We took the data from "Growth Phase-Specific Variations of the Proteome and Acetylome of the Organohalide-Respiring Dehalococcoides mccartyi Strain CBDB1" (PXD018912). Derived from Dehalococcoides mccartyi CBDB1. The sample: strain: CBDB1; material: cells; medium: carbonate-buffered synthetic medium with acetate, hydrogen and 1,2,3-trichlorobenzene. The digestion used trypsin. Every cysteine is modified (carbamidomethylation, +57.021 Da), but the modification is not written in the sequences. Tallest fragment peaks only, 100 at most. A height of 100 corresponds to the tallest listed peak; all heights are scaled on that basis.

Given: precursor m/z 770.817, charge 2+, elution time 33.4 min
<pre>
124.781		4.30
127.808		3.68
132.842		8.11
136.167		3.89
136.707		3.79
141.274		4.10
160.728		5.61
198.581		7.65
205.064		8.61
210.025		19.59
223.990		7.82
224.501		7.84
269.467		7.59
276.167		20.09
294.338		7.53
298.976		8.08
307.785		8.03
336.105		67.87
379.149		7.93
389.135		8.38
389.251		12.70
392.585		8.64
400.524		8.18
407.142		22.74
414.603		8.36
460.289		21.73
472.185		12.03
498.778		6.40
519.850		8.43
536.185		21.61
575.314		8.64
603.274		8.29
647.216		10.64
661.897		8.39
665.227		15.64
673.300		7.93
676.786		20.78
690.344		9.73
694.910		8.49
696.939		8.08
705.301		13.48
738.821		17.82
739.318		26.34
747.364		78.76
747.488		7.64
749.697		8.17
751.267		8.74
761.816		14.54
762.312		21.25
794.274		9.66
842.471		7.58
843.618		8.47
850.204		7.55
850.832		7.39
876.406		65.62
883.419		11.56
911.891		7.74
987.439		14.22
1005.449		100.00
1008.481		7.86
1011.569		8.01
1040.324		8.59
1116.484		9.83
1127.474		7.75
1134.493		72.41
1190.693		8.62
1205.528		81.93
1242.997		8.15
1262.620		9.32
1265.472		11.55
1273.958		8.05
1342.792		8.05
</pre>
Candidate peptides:
  M[+15.9949]GMAEEEGDDAITR	uncertain, 55%
  MGM[+15.9949]AEEEGDDAITR	uncertain, 45%
The site of the modification is ambiguous.
Source protein: Cell division protein FtsZ (ftsZ-1, Q3Z9K9)
Residues: 318-331
Assigned peaks (first sequence): 205.064 [b2] | 276.167 [y2] | 336.105 [b3] | 379.149 [a4] | 389.135 [b4-H2O] | 389.251 [y3] | 407.142 [b4] | 460.289 [y4] | 472.185 [b5-CH4SO] | 536.185 [b5] | 575.314 [y5] | 603.274 [y11 2+] | 647.216 [b6-H2O] | 665.227 [b6] | 690.344 [y6] | 738.821 [prec-CH4SO 2+] | 739.318 [prec-CH4SO 2+ isotope] | 747.364 [y7] | 761.816 [prec-H2O 2+] | 762.312 [prec-H2O 2+ isotope] | 794.274 [b7] | 876.406 [y8] | 987.439 [y9-H2O] | 1005.449 [y9] | 1116.484 [y10-H2O] | 1134.493 [y10] | 1205.528 [y11] | 1265.472 [b12]